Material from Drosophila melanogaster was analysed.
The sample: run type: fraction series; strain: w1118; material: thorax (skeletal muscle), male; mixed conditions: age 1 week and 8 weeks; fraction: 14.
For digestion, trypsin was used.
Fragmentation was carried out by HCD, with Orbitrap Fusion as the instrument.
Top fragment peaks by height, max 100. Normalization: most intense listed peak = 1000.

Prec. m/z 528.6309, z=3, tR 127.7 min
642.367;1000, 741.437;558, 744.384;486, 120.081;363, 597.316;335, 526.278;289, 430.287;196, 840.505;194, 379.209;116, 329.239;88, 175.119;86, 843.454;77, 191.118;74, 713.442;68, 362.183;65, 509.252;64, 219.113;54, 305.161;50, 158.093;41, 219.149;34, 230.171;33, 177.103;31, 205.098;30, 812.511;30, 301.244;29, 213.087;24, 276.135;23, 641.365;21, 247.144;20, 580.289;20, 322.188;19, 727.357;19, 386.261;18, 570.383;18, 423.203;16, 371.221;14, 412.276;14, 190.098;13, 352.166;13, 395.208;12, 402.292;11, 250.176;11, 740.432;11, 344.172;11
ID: (tmt)-VTPDVVFAFGFR
P(correct): 99%
Modifications: a TMT 6/10/11-plex tag on the N-terminus | Chemical formula: C74[13C]4H115N16[15N]O18 | Mass error: -0.1 ppm | Cleavages seen: 10 of 11 | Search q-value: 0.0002 | Measured neutral mass: 1582.871 Da | Stretches of unproven order: P3-D4
Assignments: F immonium = 120.081; y1-NH3 = 158.093; y1 = 175.119; internal FG-CO = 177.103; internal FA-CO = 191.118; internal FG = 205.098; internal PD = 213.087; internal FA = 219.113; internal VF-CO = 219.149; tag ion = 230.171; internal VF = 247.144; internal AFG = 276.135; a1 = 301.244; y2-NH3 = 305.161; y2 = 322.188; b1 = 329.239; internal FGF = 352.166; y3-NH3 = 362.183; y3 = 379.209; a2 = 402.292; b2-H2O = 412.276; internal FAFG = 423.203; b2 = 430.287; y4-NH3 = 509.252; y4 = 526.278; y5-NH3 = 580.289; y5 = 597.316; b4 = 642.367; a5 = 713.442; y6-NH3 = 727.357; b5 = 741.437; y6 = 744.384; a6 = 812.511; b6 = 840.505; y7 = 843.454